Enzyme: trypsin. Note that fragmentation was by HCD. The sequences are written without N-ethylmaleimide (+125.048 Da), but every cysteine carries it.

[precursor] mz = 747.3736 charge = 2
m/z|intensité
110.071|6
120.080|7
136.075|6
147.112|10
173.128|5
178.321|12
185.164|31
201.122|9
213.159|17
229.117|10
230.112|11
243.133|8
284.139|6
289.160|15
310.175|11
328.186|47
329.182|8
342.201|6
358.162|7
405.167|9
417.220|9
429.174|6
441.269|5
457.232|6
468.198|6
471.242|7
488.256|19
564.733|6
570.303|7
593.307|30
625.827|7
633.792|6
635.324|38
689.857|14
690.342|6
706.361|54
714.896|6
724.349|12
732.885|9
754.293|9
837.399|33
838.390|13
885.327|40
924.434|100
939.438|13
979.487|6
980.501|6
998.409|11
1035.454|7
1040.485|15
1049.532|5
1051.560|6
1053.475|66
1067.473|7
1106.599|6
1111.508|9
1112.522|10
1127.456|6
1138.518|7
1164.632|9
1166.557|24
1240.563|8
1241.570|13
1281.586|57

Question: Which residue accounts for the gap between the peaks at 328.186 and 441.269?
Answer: Spacing 113.083 -> leucine or isoleucine (L/I), residue mass 113.084.

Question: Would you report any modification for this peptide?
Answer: No.

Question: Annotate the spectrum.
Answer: y_3 = 289.16, y_4 = 417.22, y_5 = 488.26, y_6 = 635.32, y_7 = 706.36, y_8 = 837.40, y_9 = 924.43, y_10 = 1053.48, y_11 = 1166.56, y_12 = 1281.59, b_2 = 213.16, b_3 = 328.19, b_4 = 441.27, b_3-H2O = 310.18, a_2 = 185.16, internal-LD-CO = 201.12, internal-LD = 229.12, internal-LE = 243.13, internal-LDL = 342.20, internal-DLE = 358.16, internal-LDLE = 471.24, F immonium = 120.08

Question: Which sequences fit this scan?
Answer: VLDLESMAFAQGGR
Posterior probability: 0.99

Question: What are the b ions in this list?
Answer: b2, b3 and b4.

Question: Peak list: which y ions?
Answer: y3, y4, y5, y6, y7, y8, y9, y10, y11 and y12.

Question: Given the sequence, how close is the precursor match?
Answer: Theory gives m/z 747.3745; the error is then -1.2 ppm.

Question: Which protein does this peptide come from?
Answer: RNA helicase (AAT19DRAFT_11595, A0A2S9ZW09, Rhodotorula toruloides), residues 451 to 464; the same sequence is also encoded elsewhere (other genes: 3).